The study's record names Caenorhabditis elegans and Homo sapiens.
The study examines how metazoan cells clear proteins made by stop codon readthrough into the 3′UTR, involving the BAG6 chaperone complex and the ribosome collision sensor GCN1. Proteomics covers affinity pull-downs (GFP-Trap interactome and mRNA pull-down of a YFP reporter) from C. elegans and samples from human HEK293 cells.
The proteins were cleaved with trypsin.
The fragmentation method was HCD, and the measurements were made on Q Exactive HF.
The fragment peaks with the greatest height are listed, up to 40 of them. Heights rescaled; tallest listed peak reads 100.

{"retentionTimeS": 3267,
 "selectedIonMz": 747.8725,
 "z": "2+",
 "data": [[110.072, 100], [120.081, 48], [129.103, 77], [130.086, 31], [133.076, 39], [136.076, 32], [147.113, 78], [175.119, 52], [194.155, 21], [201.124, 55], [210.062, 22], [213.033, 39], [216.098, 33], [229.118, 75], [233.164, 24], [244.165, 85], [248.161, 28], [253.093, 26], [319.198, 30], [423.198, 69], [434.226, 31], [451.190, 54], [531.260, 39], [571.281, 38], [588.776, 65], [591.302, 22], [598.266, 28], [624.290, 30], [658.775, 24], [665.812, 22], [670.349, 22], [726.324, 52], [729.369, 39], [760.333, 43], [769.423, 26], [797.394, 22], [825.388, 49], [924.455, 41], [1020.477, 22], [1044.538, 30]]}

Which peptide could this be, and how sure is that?
(-17.03)-QTTHFQVVHDATK
Confidence: 0.99

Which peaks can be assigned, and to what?
110.072 immonium H; 120.081 immonium F; 129.103 y1-H2O; 130.086 y1-NH3; 147.113 y1; 248.161 y2; 253.093 internal HD; 319.198 y3; 423.198 a4; 434.226 y4; 451.190 b4; 531.260 b9^2; 571.281 y5; 588.776 b10^2; 591.302 y10^2; 598.266 b5; 624.290 b11^2; 665.812 b12-H2O^2; 670.349 y6; 726.324 b6; 769.423 y7; 797.394 a7; 825.388 b7; 924.455 b8; 1044.538 y9

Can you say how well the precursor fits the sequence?
Referenced to the computed m/z of 747.8704, the error is +2.8 ppm.

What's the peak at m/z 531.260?
m/z 531.260 corresponds to b9^2, i.e. the first 9 residues (QTTHFQVVH), charge 2+.